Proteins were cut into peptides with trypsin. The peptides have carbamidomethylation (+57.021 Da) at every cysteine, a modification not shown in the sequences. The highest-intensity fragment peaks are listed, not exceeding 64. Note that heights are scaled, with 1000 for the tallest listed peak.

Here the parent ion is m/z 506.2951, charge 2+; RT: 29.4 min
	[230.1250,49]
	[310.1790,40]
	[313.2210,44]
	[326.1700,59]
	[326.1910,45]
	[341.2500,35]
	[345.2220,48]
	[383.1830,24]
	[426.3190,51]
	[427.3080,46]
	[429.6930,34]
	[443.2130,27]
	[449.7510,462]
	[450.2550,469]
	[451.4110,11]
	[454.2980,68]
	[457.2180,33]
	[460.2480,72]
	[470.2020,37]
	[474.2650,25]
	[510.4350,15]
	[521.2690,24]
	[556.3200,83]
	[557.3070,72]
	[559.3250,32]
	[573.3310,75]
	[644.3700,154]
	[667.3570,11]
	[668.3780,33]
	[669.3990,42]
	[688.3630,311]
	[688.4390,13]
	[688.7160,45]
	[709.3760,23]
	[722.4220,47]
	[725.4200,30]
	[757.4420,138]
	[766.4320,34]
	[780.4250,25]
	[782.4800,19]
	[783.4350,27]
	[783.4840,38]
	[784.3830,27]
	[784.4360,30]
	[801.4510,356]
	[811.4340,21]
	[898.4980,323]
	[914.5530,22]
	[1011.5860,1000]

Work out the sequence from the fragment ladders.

In neutral form, the 2+ precursor at m/z 506.2951 has a mass of 1010.576 Da.

y ions in order from the C-terminus, measured from water plus a proton (19.018):
y(n) 345.2220: +326.2042 = unidentified residues
y(n) 460.2480: +115.0260 = D
y(n) 573.3310: +113.0830 = L/I
y(n) 688.3630: +115.0320 = D
y(n) 801.4510: +113.0880 = L/I
y(n) 898.4980: +97.0470 = P
MH+ minus the last y ion: 113.08 = L/I

b ions: N-terminus first, starting mass one proton (1.007):
b(n) 667.3570: +666.3497 = unidentified residues
b(n) 766.4320: +99.0750 = V
The last b ion falls 227.14 short of MH+ minus water, which corresponds to a gap, perhaps A + R, or L/I + N, or Q + V

Putting the steps together: LPLDLDV<gap 227.14>. This is not a full sequence. L = Leu or Ile.

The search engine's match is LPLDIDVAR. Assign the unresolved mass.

The gap of 227.14 is AR, calculated 227.138.
The whole peptide comes to 1010.576 Da, against 1010.576 measured.

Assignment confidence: 0.99
Fragment assignments:
ion	m/z
internal PLD	326.1700
y3	345.2220
internal DIDV	443.2130
y8++	449.7510
y8++ 13C	450.2550
y4	460.2480
y5	573.3310
b6	667.3570
y6	688.3630
b7	766.4320
y7-H2O	783.4350
y7	801.4510
y8	898.4980